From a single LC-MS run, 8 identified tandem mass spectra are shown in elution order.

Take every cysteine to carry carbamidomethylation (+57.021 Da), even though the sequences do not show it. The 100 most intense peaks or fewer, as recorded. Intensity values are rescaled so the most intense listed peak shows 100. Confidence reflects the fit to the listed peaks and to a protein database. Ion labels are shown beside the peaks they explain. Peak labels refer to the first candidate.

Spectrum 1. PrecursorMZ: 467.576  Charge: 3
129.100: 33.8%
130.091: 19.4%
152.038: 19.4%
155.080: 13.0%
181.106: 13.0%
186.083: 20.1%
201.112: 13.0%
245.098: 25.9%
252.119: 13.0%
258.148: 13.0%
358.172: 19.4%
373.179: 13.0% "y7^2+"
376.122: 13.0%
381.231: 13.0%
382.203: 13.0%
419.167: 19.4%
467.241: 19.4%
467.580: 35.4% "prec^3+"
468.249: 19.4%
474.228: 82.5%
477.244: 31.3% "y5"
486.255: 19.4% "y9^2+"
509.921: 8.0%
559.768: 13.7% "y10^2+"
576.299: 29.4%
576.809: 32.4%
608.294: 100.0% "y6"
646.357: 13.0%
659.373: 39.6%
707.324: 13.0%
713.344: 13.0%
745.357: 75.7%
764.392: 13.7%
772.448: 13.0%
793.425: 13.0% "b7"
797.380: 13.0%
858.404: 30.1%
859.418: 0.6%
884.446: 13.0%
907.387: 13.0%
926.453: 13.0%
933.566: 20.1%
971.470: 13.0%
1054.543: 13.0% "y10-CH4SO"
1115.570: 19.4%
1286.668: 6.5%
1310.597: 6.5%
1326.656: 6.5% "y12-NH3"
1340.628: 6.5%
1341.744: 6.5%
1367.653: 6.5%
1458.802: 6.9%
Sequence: GKPM[Oxidation]IIHMGGTSR (high, 85%)

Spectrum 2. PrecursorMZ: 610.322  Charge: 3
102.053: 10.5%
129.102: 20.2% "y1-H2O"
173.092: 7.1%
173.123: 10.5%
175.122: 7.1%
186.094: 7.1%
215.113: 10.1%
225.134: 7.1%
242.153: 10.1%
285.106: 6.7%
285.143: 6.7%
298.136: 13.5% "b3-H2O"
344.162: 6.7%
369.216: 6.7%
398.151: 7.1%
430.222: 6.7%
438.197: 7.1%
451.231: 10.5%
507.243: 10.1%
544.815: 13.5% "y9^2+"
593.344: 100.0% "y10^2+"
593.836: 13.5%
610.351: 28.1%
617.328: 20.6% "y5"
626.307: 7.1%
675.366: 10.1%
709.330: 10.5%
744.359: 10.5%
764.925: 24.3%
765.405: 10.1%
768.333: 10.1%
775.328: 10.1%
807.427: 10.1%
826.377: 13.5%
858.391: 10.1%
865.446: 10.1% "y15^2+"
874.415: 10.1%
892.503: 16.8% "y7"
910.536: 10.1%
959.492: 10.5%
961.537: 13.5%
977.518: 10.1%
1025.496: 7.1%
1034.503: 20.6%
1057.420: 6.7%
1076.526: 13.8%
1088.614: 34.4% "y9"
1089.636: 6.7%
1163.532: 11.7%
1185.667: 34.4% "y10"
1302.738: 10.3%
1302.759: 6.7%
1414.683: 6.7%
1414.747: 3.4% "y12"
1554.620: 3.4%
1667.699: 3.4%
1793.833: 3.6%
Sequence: VTDVNDPPVFKNQVEK (high, 90%)

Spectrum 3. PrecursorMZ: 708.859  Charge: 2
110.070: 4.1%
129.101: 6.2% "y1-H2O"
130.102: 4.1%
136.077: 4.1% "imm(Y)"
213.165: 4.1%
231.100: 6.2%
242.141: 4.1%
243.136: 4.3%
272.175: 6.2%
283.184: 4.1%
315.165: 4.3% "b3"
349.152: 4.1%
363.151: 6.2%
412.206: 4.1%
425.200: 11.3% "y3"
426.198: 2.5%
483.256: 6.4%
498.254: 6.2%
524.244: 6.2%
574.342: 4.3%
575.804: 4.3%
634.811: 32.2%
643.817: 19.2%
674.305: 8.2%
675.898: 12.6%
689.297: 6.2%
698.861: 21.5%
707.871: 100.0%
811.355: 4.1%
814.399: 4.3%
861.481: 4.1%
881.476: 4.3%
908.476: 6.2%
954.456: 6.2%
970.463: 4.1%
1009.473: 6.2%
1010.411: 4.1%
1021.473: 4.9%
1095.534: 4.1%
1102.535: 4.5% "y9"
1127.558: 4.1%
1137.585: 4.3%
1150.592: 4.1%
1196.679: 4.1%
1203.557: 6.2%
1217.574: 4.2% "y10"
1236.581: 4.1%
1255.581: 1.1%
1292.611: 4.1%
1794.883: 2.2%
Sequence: KADSRSFSIDYK (high, 90%)

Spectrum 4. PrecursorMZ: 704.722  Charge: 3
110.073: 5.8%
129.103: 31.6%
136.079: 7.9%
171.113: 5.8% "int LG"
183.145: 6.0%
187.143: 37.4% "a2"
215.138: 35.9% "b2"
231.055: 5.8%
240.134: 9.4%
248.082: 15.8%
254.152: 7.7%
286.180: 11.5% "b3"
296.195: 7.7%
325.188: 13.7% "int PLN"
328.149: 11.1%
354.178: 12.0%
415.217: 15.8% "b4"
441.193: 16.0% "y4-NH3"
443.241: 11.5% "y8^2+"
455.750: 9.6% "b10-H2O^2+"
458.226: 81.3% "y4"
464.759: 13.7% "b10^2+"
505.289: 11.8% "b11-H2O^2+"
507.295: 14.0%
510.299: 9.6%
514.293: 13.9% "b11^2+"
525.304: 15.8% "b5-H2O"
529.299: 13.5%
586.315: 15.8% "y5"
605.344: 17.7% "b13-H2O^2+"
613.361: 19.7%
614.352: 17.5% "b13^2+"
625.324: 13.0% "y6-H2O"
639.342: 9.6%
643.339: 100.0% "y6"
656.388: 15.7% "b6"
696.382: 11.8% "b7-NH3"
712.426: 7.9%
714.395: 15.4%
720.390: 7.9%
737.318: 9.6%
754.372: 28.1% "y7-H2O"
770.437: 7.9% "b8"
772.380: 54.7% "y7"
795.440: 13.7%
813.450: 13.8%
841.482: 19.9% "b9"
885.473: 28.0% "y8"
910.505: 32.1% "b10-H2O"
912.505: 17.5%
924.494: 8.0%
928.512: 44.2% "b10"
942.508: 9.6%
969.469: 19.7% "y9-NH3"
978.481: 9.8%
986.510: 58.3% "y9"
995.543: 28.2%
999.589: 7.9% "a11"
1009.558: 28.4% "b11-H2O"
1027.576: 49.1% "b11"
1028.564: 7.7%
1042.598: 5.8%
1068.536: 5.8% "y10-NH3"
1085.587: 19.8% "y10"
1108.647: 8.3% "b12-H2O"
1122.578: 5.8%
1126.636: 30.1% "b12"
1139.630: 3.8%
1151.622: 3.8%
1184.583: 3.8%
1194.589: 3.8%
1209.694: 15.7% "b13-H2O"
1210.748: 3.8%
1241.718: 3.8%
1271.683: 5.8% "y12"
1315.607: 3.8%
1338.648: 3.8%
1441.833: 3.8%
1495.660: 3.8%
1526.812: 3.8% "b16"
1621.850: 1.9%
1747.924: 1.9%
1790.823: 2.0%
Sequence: TLAEKLGGASVVTLEGKPLND (very high, 99%)

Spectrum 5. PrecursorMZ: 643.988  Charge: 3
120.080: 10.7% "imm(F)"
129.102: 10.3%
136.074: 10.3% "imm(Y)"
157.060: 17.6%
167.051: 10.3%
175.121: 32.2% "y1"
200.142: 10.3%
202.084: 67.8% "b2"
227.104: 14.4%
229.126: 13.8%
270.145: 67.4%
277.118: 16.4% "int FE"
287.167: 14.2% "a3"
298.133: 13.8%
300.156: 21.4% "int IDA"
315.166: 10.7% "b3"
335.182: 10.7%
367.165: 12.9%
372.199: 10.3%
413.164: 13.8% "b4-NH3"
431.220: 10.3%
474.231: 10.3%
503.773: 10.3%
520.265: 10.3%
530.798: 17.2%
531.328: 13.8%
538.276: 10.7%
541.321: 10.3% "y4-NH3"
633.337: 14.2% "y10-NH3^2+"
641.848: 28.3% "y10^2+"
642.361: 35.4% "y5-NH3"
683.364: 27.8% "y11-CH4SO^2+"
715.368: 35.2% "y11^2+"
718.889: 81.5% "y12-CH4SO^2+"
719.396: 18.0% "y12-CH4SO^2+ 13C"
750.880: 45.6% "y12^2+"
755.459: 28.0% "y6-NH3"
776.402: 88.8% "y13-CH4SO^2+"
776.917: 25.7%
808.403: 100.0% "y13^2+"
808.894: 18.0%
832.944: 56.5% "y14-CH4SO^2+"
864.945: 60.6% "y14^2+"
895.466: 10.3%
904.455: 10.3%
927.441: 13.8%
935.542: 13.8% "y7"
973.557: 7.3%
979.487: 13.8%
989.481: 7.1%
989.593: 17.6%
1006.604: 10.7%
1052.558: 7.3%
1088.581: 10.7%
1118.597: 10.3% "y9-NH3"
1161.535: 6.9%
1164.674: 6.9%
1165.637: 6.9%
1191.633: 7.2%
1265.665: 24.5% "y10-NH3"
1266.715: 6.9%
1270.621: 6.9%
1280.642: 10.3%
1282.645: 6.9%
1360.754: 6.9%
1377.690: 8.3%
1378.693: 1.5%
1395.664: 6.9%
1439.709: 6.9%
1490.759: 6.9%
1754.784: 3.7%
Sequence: SNIDAM[Oxidation]FEAYITNLRR (high, 90%)

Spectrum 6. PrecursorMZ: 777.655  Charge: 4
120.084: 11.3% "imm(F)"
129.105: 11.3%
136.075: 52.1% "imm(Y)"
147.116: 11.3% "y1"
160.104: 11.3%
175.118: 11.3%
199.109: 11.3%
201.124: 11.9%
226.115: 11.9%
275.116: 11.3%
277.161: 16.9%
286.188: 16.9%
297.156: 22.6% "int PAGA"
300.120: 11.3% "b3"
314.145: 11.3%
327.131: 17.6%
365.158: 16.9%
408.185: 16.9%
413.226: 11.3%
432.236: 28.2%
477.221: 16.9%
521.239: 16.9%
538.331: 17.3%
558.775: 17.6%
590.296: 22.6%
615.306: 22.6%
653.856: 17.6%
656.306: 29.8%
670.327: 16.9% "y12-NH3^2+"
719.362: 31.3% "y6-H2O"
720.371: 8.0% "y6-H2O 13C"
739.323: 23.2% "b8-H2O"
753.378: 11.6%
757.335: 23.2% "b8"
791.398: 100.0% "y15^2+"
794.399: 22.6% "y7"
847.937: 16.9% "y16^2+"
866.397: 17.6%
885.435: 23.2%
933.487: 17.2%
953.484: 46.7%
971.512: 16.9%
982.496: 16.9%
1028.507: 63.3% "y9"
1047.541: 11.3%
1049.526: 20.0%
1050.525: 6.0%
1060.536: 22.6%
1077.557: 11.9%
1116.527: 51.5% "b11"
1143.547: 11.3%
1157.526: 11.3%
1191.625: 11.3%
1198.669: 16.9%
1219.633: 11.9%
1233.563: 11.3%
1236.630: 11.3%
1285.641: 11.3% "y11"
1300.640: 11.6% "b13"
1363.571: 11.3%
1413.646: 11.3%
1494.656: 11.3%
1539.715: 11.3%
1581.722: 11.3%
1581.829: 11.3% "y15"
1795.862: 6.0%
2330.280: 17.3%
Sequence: SPDEGAVTPVYLALLPAGAKEPHGQFVSEK (high, 90%)

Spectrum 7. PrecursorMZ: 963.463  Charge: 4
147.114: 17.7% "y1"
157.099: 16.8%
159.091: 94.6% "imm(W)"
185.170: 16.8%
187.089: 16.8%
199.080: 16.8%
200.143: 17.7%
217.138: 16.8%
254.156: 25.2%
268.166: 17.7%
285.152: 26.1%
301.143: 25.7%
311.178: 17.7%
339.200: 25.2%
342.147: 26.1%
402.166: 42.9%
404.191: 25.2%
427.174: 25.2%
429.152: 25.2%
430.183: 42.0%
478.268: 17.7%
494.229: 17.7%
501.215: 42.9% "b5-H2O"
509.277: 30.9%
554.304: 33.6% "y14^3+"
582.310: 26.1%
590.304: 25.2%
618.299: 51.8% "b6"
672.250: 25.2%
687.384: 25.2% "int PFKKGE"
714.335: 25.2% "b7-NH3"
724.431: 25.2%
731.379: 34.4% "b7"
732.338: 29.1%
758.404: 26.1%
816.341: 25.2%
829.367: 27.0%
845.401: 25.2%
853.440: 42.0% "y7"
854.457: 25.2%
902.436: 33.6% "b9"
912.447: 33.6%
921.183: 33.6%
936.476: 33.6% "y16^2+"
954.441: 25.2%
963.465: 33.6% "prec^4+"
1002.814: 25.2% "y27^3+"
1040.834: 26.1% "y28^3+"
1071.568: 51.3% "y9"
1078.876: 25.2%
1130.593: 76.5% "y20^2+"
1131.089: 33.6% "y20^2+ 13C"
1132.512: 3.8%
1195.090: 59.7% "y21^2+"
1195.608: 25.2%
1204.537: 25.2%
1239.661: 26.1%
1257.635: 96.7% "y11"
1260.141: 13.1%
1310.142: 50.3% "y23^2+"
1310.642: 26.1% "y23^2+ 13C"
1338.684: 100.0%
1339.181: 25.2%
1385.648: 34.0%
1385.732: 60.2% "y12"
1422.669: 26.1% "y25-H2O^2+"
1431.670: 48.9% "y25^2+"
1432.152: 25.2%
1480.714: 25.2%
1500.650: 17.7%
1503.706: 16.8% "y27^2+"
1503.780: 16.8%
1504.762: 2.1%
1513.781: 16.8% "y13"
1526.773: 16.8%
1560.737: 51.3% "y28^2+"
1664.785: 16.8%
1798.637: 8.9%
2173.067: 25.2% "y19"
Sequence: VAM[Oxidation]NSVINGSWGTEESVSDNPFKKGEAFEMFSVIK (high, 90%)

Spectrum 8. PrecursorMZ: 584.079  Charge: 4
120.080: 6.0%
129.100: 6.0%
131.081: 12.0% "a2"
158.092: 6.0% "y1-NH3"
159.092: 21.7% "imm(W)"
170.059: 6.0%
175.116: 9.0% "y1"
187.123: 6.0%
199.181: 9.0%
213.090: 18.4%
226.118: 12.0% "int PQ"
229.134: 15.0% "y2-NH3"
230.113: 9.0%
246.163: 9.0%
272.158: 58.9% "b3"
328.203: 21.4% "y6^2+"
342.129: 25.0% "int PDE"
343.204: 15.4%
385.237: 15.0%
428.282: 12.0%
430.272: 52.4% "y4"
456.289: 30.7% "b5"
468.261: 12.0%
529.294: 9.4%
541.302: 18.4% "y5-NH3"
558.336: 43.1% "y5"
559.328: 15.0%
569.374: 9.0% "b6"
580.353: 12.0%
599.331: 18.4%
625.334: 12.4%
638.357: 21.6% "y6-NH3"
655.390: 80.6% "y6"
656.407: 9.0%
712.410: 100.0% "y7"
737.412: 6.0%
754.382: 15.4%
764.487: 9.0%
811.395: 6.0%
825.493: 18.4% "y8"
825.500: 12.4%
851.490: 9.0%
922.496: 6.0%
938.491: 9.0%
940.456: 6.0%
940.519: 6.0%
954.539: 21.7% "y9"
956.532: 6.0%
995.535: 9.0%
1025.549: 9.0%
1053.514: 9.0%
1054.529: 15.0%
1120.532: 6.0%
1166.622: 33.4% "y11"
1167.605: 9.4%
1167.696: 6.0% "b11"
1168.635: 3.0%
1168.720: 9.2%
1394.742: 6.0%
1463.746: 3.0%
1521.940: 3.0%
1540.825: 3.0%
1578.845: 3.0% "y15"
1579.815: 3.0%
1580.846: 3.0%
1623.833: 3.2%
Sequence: SAIIALWGKLNPDELGPQALAR (very high, 99%)

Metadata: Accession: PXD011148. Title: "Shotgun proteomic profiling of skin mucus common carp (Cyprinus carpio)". Species of origin: Cyprinus carpio. The study examines how common carp skin mucus proteins change after exposure to the ciliate parasite Ichthyophthirius multifiliis. Fish were exposed by cohabitation with naturally infected gourami, and their skin mucus was sampled at 1 and 9 days post-exposure, alongside non-exposed controls (3 fish per group). enzyme=trypsin. Acquisition instrument: TripleTOF 5600.